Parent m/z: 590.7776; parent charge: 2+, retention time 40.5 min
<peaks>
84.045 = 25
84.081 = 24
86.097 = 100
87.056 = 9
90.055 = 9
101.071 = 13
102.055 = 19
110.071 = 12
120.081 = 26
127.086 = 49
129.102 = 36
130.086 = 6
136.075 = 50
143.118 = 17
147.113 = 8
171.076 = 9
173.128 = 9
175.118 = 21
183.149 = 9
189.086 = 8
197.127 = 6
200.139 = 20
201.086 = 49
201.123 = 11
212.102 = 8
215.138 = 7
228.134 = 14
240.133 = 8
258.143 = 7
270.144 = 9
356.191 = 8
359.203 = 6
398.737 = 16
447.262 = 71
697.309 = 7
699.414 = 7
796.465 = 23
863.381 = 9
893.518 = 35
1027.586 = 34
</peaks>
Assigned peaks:
84.05 immonium E-H2O
86.10 immonium L/I
87.06 a1
90.06 y1
101.07 immonium Q
102.06 immonium E
136.08 immonium Y
200.14 a2
201.09 y2-H2O
228.13 b2
356.19 b3
863.38 b7
Suggested sequence: (cam)-GLQTENYVEA [0.35] / other [0.65]
Observed mass: 1179.541 Da

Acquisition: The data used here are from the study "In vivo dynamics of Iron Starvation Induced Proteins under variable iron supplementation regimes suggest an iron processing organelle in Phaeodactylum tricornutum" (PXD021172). Species: Phaeodactylum tricornutum. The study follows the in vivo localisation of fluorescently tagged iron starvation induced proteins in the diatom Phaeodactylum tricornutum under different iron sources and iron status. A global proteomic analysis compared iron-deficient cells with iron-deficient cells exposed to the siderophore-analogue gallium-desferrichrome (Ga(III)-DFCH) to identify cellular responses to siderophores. Cells grown in Mf medium, then 3 days iron-deficient ± 1 µM Ga(III)-DFCH; sonication with digitonin, acetone precipitation, trypsin digestion, ZipTip desalting; nanoLC C18 50 cm, 2 h gradient, Q Exactive Plus, HCD Top20 DDA. Conditions of this sample: material: cells. Digestion: trypsin. Data were collected on Q Exactive Plus.